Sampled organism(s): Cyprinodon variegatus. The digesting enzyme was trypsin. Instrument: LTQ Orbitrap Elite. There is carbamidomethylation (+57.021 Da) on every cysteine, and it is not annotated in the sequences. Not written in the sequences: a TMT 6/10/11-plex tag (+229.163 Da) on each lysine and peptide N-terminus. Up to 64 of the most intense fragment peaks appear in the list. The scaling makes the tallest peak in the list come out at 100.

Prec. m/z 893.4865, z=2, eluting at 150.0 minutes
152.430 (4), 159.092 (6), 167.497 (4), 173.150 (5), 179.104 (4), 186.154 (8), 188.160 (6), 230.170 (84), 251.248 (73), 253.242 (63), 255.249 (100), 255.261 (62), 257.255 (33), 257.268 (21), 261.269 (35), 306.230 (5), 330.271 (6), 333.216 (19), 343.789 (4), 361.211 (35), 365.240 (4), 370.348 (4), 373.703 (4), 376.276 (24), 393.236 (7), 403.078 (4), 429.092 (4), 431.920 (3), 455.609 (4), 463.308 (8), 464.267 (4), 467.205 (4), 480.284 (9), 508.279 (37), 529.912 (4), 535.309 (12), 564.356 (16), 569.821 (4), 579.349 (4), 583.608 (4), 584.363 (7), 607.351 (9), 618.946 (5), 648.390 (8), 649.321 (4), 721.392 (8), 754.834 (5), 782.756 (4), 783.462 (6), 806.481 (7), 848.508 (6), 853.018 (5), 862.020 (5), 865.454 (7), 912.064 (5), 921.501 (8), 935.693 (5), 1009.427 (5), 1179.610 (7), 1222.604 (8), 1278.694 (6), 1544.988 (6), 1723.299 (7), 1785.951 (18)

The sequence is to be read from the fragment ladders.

The precursor's neutral mass is 1784.958 Da, given m/z 893.4865 and charge 2+.

The y ions, taken from the C-terminus, build up from water plus a proton (19.018):
y1 376.276: +357.258 = K(+229.16)
y2 463.308: +87.032 = S
y3 564.356: +101.048 = T
y5 865.454: +301.098 = a gap that fits D + W (order open)
y? 1179.610: +314.156 = a gap that fits Q + W (order open)
y? 1278.694: +99.084 = V
How far from the last y ion to MH+? 507.27 = a gap that fits D + Y, or F + M, after taking off the terminal +229.16 (order open)

The b series goes from the N-terminus, and its starting value is a proton (1.007):
b1 361.211: +360.204 = M with the terminal +229.16
b2 508.279: +147.068 = F
b3 607.351: +99.072 = V
b? 721.392: +114.041 = maybe N, or G + G
b? 921.501: +200.109 = a gap that fits L/I + S, or T + V (order open)
b? 1222.604: +301.103 = a gap that fits D + W (order open)
What remains between the final b ion and the whole peptide (MH+, less water)? 545.35 = unidentified residues

Sequence with mass gaps: MFV[114.041 Da][200.109 Da][301.103 Da]TSK.

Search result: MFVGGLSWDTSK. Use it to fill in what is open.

Gap 114.041 -> GG (114.043)
Gap 200.109 -> LS (200.116)
Gap 301.103 -> WD (301.106)
Total: 1784.954 Da calculated, 1784.958 Da from the precursor.

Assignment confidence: almost certain, 99%
Fragment annotation: 230.17 = tag ion | 508.28 = b2 | 361.21 = b1 | 376.28 = y1 | 333.22 = a1 | 1785.95 = precursor | 564.36 = y3 | 480.28 = a2 | 607.35 = b3 | 1222.60 = b9 | 921.50 = b7 | 463.31 = y2 | 721.39 = b5 | 1179.61 = y9 | 865.45 = y5 | 159.09 = imm W | 1278.69 = y10 | 579.35 = a3